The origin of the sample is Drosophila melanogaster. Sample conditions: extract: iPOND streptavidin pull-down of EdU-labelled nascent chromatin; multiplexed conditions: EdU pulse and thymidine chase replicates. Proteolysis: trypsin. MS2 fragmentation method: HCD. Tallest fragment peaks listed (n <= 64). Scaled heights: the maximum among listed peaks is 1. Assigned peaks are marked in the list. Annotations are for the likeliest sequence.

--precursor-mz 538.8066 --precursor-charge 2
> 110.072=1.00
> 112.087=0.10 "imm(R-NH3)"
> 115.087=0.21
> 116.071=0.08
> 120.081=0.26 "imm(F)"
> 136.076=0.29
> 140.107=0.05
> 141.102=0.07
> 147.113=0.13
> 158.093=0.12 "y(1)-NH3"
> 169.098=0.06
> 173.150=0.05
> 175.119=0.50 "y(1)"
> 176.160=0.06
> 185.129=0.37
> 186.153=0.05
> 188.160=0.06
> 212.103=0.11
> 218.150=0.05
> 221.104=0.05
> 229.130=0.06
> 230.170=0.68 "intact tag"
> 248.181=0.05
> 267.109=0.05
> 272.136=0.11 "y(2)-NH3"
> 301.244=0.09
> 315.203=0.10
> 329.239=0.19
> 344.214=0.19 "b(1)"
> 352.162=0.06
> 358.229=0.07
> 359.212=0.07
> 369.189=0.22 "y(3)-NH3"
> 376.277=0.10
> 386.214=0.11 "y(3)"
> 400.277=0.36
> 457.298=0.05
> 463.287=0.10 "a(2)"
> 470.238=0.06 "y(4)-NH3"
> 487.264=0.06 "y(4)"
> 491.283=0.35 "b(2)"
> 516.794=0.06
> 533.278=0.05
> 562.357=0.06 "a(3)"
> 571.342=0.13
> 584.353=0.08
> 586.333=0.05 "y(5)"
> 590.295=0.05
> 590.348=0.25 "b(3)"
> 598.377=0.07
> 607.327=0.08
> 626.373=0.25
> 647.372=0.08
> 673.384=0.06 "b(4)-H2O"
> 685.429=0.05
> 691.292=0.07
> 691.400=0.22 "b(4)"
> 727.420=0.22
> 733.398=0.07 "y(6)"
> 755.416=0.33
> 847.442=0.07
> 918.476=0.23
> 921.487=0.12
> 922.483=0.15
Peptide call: [+229.1629]-NFVTPNR, 98%
Modifications: a TMT 6/10/11-plex tag on the N-terminus | Chemical formula: C45[13C]4H78N13[15N]O13 | Theoretical neutral mass: 1075.5977 Da | Matched intensity: 37% | Measured neutral mass: 1075.599 Da